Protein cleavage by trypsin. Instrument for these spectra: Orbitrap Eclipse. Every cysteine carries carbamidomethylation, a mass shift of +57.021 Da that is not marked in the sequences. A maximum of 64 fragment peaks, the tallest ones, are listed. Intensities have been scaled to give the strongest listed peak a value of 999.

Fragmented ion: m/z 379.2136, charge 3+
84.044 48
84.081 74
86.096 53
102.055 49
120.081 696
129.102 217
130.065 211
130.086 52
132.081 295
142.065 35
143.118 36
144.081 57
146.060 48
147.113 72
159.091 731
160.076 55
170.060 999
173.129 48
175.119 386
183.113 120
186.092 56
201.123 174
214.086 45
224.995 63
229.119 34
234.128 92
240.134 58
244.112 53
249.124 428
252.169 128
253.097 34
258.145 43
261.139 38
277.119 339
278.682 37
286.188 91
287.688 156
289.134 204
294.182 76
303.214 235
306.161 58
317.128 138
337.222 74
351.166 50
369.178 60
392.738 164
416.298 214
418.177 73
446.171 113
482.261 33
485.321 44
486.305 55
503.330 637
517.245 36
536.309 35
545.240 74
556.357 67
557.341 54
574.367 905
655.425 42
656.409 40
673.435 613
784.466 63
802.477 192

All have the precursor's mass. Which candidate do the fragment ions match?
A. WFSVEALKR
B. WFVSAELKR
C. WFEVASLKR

It is C, WFEVASLKR. Matching the b and y ions to the spectrum gives 4 for A, 4 for B and 10 for C.

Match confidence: very high
Fragment ions:
mz,ion
175.119,y1
303.214,y2
416.298,y3
503.330,y4
252.169,y4²⁺
574.367,y5
287.688,y5²⁺
673.435,y6
337.222,y6²⁺
802.477,y7
286.188,y2-NH3
485.321,y4-H2O
486.305,y4-NH3
556.357,y5-H2O
557.341,y5-NH3
278.682,y5-H2O²⁺
655.425,y6-H2O
656.409,y6-NH3
784.466,y7-H2O
392.738,y7-H2O²⁺
306.161,a2
173.129,internal SL-CO
183.113,internal SL-H2O
201.123,internal SL
229.119,internal EV
240.134,internal VAS-H2O
249.124,internal FE-CO
258.145,internal VAS
277.119,internal FE
84.044,E-H2O immonium
84.081,K-NH3 immonium
86.096,L/I immonium
102.055,E immonium
120.081,F immonium
159.091,W immonium